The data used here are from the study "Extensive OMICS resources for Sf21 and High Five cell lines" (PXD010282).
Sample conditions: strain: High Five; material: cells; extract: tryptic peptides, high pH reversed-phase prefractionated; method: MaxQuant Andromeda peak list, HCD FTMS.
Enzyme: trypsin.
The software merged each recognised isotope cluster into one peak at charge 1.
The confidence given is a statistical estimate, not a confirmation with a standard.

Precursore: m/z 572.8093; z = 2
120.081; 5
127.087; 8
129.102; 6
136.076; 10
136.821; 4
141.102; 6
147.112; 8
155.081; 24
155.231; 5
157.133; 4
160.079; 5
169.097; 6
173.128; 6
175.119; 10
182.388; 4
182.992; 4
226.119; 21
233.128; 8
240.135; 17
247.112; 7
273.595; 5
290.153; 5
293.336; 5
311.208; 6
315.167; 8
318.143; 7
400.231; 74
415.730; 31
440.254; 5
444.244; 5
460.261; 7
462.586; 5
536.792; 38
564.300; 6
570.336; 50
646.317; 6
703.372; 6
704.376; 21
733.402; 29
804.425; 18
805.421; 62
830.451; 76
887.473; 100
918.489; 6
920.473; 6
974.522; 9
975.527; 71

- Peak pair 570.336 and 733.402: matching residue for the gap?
  Here the gap is 163.066, a match for tyrosine (Y) with its residue mass of 163.063.

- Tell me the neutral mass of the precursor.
  Computed: 1143.604 Da. Method: (m/z − 1.00728) × 2.

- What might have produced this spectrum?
  GSIGPYGIPGAR [secure]

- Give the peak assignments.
  GP-CO internal = 127.087 | immonium Y = 136.076 | GP internal = 155.081 | y1+ = 175.119 | PGA internal = 226.119 | b3-H2O+ = 240.135 | b4+ = 315.167 | GPY internal = 318.143 | y4+ = 400.231 | y8++ = 415.730 | y9++ = 444.244 | precursor-NH3++ = 564.300 | y6+ = 570.336 | y7+ = 733.402 | y8+ = 830.451 | y9+ = 887.473

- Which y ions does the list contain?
  y1, y4, y6, y7, y8 and y9.

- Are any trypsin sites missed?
  Count: 0.